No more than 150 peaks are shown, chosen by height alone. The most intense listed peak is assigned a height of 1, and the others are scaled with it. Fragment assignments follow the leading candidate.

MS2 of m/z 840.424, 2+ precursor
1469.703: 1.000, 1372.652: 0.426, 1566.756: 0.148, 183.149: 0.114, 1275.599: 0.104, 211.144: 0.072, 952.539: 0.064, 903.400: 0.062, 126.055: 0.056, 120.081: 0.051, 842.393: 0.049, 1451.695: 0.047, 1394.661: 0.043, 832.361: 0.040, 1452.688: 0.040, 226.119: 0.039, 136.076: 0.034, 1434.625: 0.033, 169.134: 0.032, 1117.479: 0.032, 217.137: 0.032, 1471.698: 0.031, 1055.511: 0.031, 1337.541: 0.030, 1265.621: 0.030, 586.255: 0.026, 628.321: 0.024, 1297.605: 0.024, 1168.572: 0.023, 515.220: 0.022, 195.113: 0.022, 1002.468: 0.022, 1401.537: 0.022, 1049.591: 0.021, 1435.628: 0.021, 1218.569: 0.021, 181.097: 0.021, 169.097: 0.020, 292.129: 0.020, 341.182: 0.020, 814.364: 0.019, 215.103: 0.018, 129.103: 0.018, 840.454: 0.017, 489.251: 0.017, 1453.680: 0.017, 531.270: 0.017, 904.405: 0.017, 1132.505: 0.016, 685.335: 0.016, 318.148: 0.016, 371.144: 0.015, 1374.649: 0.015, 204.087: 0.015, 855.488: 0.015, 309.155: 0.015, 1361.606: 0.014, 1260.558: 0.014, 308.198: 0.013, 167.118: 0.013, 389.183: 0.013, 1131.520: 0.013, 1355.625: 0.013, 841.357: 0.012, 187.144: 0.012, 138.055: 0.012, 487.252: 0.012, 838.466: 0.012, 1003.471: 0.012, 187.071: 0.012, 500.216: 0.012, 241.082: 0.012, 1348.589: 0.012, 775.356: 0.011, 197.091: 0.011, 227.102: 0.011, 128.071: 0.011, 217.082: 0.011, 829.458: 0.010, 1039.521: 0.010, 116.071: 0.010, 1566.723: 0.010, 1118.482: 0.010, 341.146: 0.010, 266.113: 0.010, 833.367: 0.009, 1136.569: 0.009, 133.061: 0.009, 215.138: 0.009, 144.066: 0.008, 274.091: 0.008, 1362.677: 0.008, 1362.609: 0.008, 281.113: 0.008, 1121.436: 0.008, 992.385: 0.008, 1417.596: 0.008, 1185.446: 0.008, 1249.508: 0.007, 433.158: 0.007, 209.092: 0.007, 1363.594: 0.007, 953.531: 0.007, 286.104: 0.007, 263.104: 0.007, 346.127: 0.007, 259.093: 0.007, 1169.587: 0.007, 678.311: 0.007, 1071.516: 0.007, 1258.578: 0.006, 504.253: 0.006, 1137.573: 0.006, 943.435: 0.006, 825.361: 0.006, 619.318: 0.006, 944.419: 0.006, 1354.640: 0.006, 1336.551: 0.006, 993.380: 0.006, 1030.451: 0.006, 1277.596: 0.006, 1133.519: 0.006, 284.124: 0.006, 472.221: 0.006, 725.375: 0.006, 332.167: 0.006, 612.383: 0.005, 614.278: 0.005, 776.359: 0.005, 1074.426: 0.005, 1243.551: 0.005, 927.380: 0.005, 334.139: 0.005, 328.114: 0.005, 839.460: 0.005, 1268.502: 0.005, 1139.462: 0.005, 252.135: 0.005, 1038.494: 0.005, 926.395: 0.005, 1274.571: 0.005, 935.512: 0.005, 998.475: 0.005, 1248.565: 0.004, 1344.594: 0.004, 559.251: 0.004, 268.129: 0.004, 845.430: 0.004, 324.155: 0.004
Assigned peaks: 136.076 immonium Y, 167.118 internal PP-CO, 183.149 a2, 187.071 y2-H2O, 195.113 internal PP, 211.144 b2, 241.082 internal EE-H2O, 252.135 internal PPG, 259.093 internal EE, 308.198 b3, 318.148 internal PGY, 472.221 internal PPGYG, 531.270 internal PGYGR, 628.321 internal PPGYGR, 678.311 y13-NH3^2+, 825.361 y8-NH3, 838.466 b8, 842.393 y8, 935.512 b9, 1038.494 y10-NH3, 1055.511 y10, 1218.569 y11, 1258.578 y12-NH3, 1275.599 y12, 1354.640 y13-H2O, 1355.625 y13-NH3, 1372.652 y13, 1451.695 y14-H2O, 1452.688 y14-H2O iso1, 1453.680 y14-H2O iso2, 1469.703 y14, 1566.756 y15
Leading candidate: LPPPGYGRPPISNEEG
Assignment confidence: 0.90
Alternative assignments: none close
Molecular formula: C75H114N20O24 | Monoisotopic mass: 1678.8315 Da | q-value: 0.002 | Source protein: Enamelin (ENAM, Q9NRM1) | Residues: 180-195 | Organism: Homo sapiens | Residues whose order the peaks leave open: G7-R8, P10-G16

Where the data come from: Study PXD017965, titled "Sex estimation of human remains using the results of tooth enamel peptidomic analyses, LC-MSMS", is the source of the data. Sample organism: Homo sapiens. There was no protease digestion in this experiment. The spectra were recorded on Q Exactive.